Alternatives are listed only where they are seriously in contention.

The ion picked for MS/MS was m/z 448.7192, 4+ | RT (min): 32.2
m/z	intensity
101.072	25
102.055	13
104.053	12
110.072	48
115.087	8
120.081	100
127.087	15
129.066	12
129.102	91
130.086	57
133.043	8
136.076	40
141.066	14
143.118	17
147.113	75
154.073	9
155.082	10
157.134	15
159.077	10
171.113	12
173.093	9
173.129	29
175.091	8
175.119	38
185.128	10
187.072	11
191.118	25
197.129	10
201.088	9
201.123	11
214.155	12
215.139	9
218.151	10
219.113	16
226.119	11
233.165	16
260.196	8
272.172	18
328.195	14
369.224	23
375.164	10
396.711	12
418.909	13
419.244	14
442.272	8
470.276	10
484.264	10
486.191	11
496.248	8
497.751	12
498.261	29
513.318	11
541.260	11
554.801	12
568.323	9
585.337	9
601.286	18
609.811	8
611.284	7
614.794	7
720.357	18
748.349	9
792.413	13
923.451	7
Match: ADGNQAQLAMSHLNGHK, 90%
Elemental formula: C73H118N26O25S; Mass error: -0.3 ppm; Intensity explained: 35%; Taxon: Homo sapiens; Order taken from the database: A1-D2, G3-Q5, A6-L8, S11-H12, L13-H16
Peaks accounted for: {"Imm-Q": 101.072, "Imm-M": 104.053, "Imm-H": 110.072, "y1-H2O": 129.102, "y1-NH3": 130.086, "y1": 147.113, "a2": 159.077, "b2": 187.072, "y7^2+": 396.711, "b5": 486.191, "y9^2+": 497.751, "y5": 568.323, "y11-NH3^2+": 609.811, "y7": 792.413, "y8": 923.451}

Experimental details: Sample organism: Homo sapiens. Sample details: material: liver tissue; method: LC-MS/MS, Q Exactive HF. Fragmentation by HCD.